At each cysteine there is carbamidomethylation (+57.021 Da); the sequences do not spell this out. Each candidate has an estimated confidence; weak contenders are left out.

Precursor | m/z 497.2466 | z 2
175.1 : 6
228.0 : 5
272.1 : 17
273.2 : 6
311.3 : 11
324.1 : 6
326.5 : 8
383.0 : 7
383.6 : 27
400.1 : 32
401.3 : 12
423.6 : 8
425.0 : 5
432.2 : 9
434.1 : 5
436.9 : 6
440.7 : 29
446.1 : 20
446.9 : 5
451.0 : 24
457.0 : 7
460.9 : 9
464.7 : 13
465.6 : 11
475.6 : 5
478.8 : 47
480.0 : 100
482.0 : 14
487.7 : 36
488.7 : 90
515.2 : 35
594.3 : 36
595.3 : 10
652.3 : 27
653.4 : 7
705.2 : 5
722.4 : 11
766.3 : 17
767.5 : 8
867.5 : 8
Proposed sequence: LNNHDQPR (prob. 0.99)
Mods: none
Chemical formula: C40H64N16O14
Backbone bonds with an ion: 7 of 7
Species: Thermaerobacillus caldiproteolyticus
Precursor neutral mass: 992.479 Da
Residues the ladder does not order: none
Peak assignments: 175.1 = y1, 272.1 = y2, 400.1 = y3, 515.2 = y4, 652.3 = y5, 766.3 = y6, 383.6 = y6(2+), 440.7 = y7(2+), 228.0 = b2, 594.3 = b5, 722.4 = b6, 324.1 = b3-18, 705.2 = b6-17, 401.3 = y3 iso1, 595.3 = b5 iso1, 653.4 = y5 iso1, 767.5 = y6 iso1

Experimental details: Species of origin: Thermaerobacillus caldiproteolyticus. The enzyme used for digestion was trypsin. Instrument and fragmentation method: LTQ Orbitrap Elite, CID. Low-resolution MS/MS; allow 0.5 m/z on fragment masses.